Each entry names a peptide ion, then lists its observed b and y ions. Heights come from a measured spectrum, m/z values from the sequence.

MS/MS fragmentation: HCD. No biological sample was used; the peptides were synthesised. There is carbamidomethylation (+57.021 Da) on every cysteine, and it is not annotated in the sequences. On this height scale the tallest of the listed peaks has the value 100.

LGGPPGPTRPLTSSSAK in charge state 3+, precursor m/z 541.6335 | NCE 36
147.113 : 21 "y1"
171.113 : 23 "b2"
218.150 : 14 "y2"
228.134 : 9 "b3"
305.182 : 8 "y3"
325.187 : 2 "b4"
392.214 : 5 "y4"
422.240 : 1 "b5"
465.761 : 1 "b10^2"
473.769 : 1 "y9^2"
479.246 : 4 "y5"
572.820 : 14 "y11^2"
572.827 : 14 "b12^2"
576.314 : 1 "b7"
580.294 : 4 "y6"
601.330 : 24 "y12^2"
649.857 : 100 "y13^2"
693.378 : 1 "y7"
698.383 : 18 "y14^2"
703.375 : 1 "b15^2"
726.894 : 9 "y15^2"
755.405 : 31 "y16^2"
790.430 : 5 "y8"
930.516 : 1 "b10"
946.532 : 1 "y9"
1047.579 : 1 "y10"
1144.632 : 3 "y11"
1144.647 : 3 "b12"
1201.654 : 5 "y12"
1298.706 : 10 "y13"

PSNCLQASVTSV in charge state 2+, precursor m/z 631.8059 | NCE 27
118.086 : 23 "y1"
205.118 : 100 "y2"
299.135 : 8 "b3"
306.166 : 63 "y3"
459.166 : 9 "b4"
572.250 : 39 "b5"
700.308 : 60 "b6"
771.345 : 59 "b7"
858.377 : 42 "b8"
957.446 : 14 "b9"
1058.494 : 10 "b10"

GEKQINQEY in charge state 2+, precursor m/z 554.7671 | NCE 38
182.081 : 100 "y1"
187.071 : 19 "b2"
311.124 : 3 "y2"
315.166 : 14 "b3"
335.680 : 10 "b6^2"
399.709 : 10 "b7^2"
443.225 : 57 "b4"
464.230 : 2 "b8^2"
556.309 : 35 "b5"
670.352 : 18 "b6"
798.410 : 9 "b7"
922.463 : 4 "y7"
927.453 : 4 "b8"

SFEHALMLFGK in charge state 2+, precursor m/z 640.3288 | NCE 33
147.113 : 37 "y1"
204.134 : 100 "y2"
235.108 : 40 "b2"
351.203 : 78 "y3"
364.150 : 6 "b3"
408.689 : 1 "b7^2"
458.757 : 87 "y8^2"
464.287 : 25 "y4"
501.209 : 30 "b4"
523.279 : 21 "y9^2"
572.246 : 49 "b5"
595.327 : 25 "y5"
596.813 : 14 "y10^2"
685.330 : 48 "b6"
708.411 : 40 "y6"
779.448 : 63 "y7"
816.371 : 53 "b7"
916.507 : 37 "y8"
929.455 : 36 "b8"
1045.550 : 21 "y9"
1076.523 : 9 "b9"
1133.545 : 5 "b10"

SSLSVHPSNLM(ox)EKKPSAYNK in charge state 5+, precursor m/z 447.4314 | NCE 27
131.081 : 19 "y2^2"
147.113 : 24 "y1"
175.071 : 33 "b2"
261.156 : 6 "y2"
306.161 : 19 "b6^2"
424.219 : 9 "y3"
442.236 : 9 "y11^3"
495.256 : 8 "y4"
511.767 : 6 "b10^2"
541.612 : 69 "y14^3"
582.288 : 11 "y5"
587.298 : 51 "y15^3"
606.308 : 9 "y10^2"
620.321 : 12 "y16^3"
649.332 : 100 "y17^3"
679.341 : 25 "y6"
719.872 : 10 "y12^2"
763.388 : 10 "y13^2"
811.914 : 66 "y14^2"

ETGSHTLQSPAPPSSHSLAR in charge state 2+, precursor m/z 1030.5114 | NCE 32
175.119 : 15 "y1"
512.210 : 13 "b5"
613.258 : 36 "b6"
726.342 : 18 "b7"
854.400 : 32 "b8"
941.432 : 22 "b9"
951.501 : 99 "y9"
1022.538 : 12 "y10"
1109.522 : 12 "b11"
1119.591 : 100 "y11"
1206.623 : 71 "y12"
1334.681 : 47 "y13"
1447.765 : 30 "y14"

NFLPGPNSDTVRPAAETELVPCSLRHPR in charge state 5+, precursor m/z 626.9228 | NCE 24
175.119 : 2 "y1"
262.119 : 56 "b2"
341.515 : 8 "y8^3"
374.538 : 2 "y9^3"
375.203 : 100 "b3"
409.231 : 1 "y3"
412.233 : 2 "y10^3"
455.247 : 2 "y11^3"
463.243 : 2 "y7^2"
472.255 : 1 "b4"
488.930 : 7 "y12^3"
511.769 : 93 "y8^2"
529.277 : 4 "b5"
561.303 : 31 "y9^2"
579.302 : 5 "y15^3"
617.846 : 60 "y10^2"
663.686 : 2 "y17^3"
682.367 : 21 "y11^2"
696.709 : 6 "y18^3"
698.354 : 3 "b13^2"
730.392 : 14 "y19^3"
732.891 : 13 "y12^2"
740.373 : 2 "b7"
768.734 : 8 "y20^3"
769.392 : 9 "b15^2"
797.412 : 2 "y13^2"
797.745 : 7 "y21^3"
833.913 : 3 "b16^2"
835.759 : 4 "y22^3"
868.449 : 5 "y15^2"
884.437 : 3 "b17^2"
887.117 : 2 "y24^3"
948.958 : 4 "b18^2"
1005.500 : 3 "b19^2"

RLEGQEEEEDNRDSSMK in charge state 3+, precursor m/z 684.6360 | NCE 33
147.113 : 100 "y1"
270.192 : 11 "b2"
278.153 : 31 "y2"
357.182 : 5 "b6^2"
365.185 : 11 "y3"
399.235 : 27 "b3"
419.198 : 82 "y7^2"
452.217 : 49 "y4"
456.257 : 10 "b4"
476.711 : 15 "y8^2"
541.233 : 16 "y9^2"
567.244 : 5 "y5"
584.315 : 37 "b5"
665.281 : 10 "b11^2"
670.275 : 10 "y11^2"
713.358 : 40 "b6"
723.345 : 6 "y6"
743.332 : 5 "b12^2"
800.845 : 79 "b13^2"
827.336 : 8 "y14^2"
837.388 : 7 "y7"
842.400 : 31 "b7"
844.361 : 16 "b14^2"
887.877 : 59 "b15^2"
952.415 : 9 "y8"
953.398 : 65 "b16^2"
971.443 : 17 "b8"
1081.458 : 12 "y9"
1100.485 : 10 "b9"
1210.500 : 8 "y10"
1215.512 : 43 "b10"
1339.543 : 5 "y11"

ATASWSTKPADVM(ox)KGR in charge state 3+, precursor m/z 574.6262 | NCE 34
173.092 : 46 "b2"
175.119 : 8 "y1"
232.140 : 8 "y2"
244.129 : 2 "b3"
254.139 : 3 "y4^2"
303.673 : 11 "y5^2"
331.161 : 9 "b4"
360.235 : 7 "y3"
445.232 : 30 "y8^2"
507.271 : 8 "y4"
509.279 : 18 "y9^2"
559.803 : 10 "y10^2"
603.319 : 48 "y11^2"
606.339 : 16 "y5"
696.359 : 32 "y12^2"
721.366 : 8 "y6"
739.875 : 40 "y13^2"
775.393 : 38 "y14^2"
792.403 : 7 "y7"
825.917 : 6 "y15^2"
889.456 : 100 "y8"
1017.551 : 7 "y9"
1116.532 : 1 "b11"
1118.599 : 4 "y10"
1205.631 : 4 "y11"

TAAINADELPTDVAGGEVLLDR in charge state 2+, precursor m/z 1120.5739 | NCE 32
173.092 : 11 "b2"
175.119 : 14 "y1"
244.129 : 29 "b3"
290.146 : 5 "y2"
357.213 : 6 "b4"
403.230 : 6 "y3"
471.256 : 2 "b5"
516.314 : 7 "y4"
542.293 : 5 "b6"
615.382 : 5 "y5"
657.320 : 4 "b7"
671.354 : 2 "y13^2"
786.363 : 11 "b8"
801.446 : 3 "y7"
858.468 : 12 "y8"
899.447 : 1 "b9"
929.505 : 16 "y9"
1028.573 : 15 "y10"
1143.600 : 5 "y11"
1244.648 : 3 "y12"
1341.701 : 100 "y13"
1454.785 : 10 "y14"
1583.828 : 6 "y15"
1698.854 : 6 "y16"
1769.892 : 2 "y17"